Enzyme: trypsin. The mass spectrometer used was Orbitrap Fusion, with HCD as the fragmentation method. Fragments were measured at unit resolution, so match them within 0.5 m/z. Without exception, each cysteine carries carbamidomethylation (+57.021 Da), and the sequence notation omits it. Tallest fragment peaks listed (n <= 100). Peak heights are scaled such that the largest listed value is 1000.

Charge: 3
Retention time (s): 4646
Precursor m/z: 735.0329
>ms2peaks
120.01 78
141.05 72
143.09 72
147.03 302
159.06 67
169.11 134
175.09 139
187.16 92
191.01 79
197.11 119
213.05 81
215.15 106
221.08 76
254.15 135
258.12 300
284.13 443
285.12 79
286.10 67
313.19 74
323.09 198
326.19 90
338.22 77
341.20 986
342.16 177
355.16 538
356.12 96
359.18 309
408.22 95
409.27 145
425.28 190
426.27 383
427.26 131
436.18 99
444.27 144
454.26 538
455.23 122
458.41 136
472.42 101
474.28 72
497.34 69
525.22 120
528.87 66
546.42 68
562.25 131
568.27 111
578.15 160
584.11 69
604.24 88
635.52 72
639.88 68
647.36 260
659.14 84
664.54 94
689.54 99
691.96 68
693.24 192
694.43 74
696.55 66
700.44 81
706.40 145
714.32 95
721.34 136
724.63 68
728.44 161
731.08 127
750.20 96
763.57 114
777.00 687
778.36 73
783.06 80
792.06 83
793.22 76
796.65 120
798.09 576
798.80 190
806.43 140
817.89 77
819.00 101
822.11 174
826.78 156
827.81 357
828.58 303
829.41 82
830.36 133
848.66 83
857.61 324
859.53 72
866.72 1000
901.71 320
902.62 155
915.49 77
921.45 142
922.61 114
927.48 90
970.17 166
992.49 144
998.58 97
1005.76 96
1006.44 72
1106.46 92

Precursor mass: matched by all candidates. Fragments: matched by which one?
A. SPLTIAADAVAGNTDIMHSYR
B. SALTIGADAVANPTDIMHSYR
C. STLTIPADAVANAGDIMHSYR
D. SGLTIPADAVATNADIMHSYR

SGLTIPADAVATNADIMHSYR, option D.

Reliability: very strong
Fragment annotation: 175.09 = y1; 258.12 = b3; 338.22 = y2; 341.20 = b4-H2O; 359.18 = b4; 425.28 = y3; 454.26 = b10-H2O++ or b5-H2O; 472.42 = b5; 562.25 = y4; 578.15 = y16+++; 604.24 = y10++; 639.88 = y11++; 689.54 = y12++; 693.24 = y5; 694.43 = y5 iso1; 806.43 = y6; 817.89 = y15++; 866.72 = y16++; 921.45 = y7; 992.49 = y8; 1106.46 = y9